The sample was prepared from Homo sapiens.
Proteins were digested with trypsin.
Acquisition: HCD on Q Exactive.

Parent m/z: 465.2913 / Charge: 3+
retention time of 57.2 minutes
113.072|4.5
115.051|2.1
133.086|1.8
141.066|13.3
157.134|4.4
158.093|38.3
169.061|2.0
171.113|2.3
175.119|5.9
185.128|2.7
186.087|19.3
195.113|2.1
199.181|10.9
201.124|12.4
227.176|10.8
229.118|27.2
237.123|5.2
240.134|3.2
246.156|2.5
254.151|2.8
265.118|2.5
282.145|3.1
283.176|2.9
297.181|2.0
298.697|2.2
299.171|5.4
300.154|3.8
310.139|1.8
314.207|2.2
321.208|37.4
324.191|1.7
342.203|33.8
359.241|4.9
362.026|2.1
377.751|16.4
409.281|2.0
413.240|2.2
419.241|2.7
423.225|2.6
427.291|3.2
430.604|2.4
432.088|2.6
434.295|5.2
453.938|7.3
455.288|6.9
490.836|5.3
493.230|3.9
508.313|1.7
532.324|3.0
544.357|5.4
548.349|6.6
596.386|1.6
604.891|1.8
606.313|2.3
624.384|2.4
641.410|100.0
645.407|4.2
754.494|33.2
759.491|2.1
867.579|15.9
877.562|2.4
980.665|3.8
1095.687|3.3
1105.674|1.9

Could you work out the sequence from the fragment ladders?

The neutral mass of the precursor (m/z 465.2913, 3+) is 1392.852 Da.

Series: y; read from: C-terminus; start: water plus a proton (19.018):
y1 175.119: +156.101 = R
y2 246.156: +71.037 = A
y3 359.241: +113.085 = L/I
y4 544.357: +185.116 = K(+57.02)
y5 641.410: +97.053 = P
y6 754.494: +113.084 = L/I
y7 867.579: +113.085 = L/I
y8 980.665: +113.086 = L/I
y9 1095.687: +115.022 = D
From the final y ion to the full peptide (MH+): 298.17 = a stretch that the mass alone does not identify

b ladder, read from the N-terminal end, beginning with a proton (1.007):
b2 186.087: +185.080 = a gap consistent with A + N, or G + Q
b3 299.171: +113.084 = L/I

So far the sequence reads [gap 185.080]LDLLLPK(+57.02)LAR, with masses in place of the unread parts. Mass does not tell L from I, so L stands for either.

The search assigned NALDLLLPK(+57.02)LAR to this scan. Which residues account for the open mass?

185.080: NA, 185.080 by calculation
Calculated mass 1392.845 Da; observed 1392.852 Da.

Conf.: very likely
Fragment assignments:
- y1, 175.12
- y2, 246.16
- y3, 359.24
- y4, 544.36
- y5, 641.41
- y5++, 321.21
- y6, 754.49
- y6++, 377.75
- y7, 867.58
- y7++, 434.30
- y8, 980.67
- y8++, 490.84
- y9, 1095.69
- y9++, 548.35
- y10++, 604.89
- b2, 186.09
- b3, 299.17
- y5-NH3, 624.38
- b2-NH3, 169.06
- b3-NH3, 282.15
- a2, 158.09
- int AL-CO, 157.13
- int AL, 185.13
- int LL-CO, 199.18
- int LD-CO, 201.12
- int LL, 227.18
- int LD, 229.12
- int PK(+57.02), 283.18
- int ALD, 300.15
- int LDL, 342.20
- int ALDL, 413.24
- int LDLL, 455.29